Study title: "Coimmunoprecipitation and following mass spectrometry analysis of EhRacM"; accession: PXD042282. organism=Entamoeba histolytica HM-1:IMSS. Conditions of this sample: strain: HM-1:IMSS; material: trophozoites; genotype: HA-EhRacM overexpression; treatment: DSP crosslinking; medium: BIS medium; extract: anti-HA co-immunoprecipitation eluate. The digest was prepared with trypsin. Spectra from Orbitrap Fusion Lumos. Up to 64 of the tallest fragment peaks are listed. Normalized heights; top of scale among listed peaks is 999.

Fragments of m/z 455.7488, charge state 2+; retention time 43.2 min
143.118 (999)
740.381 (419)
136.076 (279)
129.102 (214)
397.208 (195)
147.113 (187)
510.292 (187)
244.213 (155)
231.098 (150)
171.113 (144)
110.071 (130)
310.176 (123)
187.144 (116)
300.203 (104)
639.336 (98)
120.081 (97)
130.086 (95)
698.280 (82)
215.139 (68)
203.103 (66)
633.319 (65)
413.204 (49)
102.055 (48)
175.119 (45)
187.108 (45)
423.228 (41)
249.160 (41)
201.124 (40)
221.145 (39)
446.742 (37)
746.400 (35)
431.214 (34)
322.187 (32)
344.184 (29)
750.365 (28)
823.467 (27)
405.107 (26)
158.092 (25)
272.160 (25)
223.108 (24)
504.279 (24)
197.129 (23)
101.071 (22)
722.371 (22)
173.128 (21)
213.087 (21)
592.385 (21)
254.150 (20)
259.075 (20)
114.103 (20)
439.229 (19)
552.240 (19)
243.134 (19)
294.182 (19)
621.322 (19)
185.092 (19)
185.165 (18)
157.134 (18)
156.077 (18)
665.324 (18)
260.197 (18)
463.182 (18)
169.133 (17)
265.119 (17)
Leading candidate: GITEISYK, probability 99%
Mods: none; Calculated monoisotopic mass: 909.4807 Da; Cleavages seen: 6 of 7; Protein: Wntless-like transmembrane domain-containing protein (EHI_179320, C4M9X2); Residues: 117-124; Protein's organism: Entamoeba histolytica; Observed mass: 909.483 Da; Order taken from the database: G1-I2
Annotation:
102.055	immonium E
129.102	y1-H2O
130.086	y1-NH3
136.076	immonium Y
143.118	a2
147.113	y1
171.113	b2
173.128	IS-CO internal
187.144	IT-CO internal
197.129	IT-H2O internal
201.124	IS internal
203.103	TE-CO internal
213.087	TE-H2O internal
215.139	IT internal
231.098	TE internal
243.134	EI internal
254.150	b3-H2O
272.160	b3
310.176	y2
344.184	ITE internal
397.208	y3
431.214	TEIS internal
446.742	precursor-H2O++
510.292	y4
621.322	y5-H2O
639.336	y5
722.371	y6-H2O
740.381	y6